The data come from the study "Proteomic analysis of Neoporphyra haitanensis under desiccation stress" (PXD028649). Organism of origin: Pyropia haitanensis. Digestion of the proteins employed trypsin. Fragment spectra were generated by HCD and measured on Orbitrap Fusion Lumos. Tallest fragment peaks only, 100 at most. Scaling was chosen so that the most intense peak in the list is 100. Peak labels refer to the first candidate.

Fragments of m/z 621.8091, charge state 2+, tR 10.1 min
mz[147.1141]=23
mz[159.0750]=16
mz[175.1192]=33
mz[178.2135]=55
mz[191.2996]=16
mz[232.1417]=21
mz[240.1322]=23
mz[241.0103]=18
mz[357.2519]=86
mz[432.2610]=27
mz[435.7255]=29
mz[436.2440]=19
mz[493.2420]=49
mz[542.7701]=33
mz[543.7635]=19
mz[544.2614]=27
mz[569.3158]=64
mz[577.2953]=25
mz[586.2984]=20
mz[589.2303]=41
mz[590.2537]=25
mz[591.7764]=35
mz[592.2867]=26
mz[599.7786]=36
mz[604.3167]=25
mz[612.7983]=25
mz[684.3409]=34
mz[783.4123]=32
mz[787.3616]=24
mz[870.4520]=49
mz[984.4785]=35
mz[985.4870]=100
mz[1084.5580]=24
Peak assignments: y(1) (175.1192), y(2) (232.1417), y(4) (432.2610), y(5) (569.3158), y(6) (684.3409), y(7) (783.4123), y(8) (870.4520), y(8)++ (435.7255), y(9) (985.4870), y(9)++ (493.2420), y(10) (1084.5580), y(10)++ (542.7701), y(11)++ (586.2984), b(2) (159.0750), b(3)-H2O (240.1322), p-H2O++ (612.7983)
Matches:
1) ASVN[Deamidated]SVDHSIGR 0.99
Modified residues: deamidation on N4
Chemical formula: C50H83N17O20
Monoisotopic mass: 1241.6000 Da
Share of listed intensity explained: 52%
Cleavages seen: 10 of 11
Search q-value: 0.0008
Source protein: Photosystem I reaction center subunit II (psaD, M9PRS0)
Position in protein: 114-125
Neutral mass: 1241.604 Da
Order not shown by the fragments: S9-I10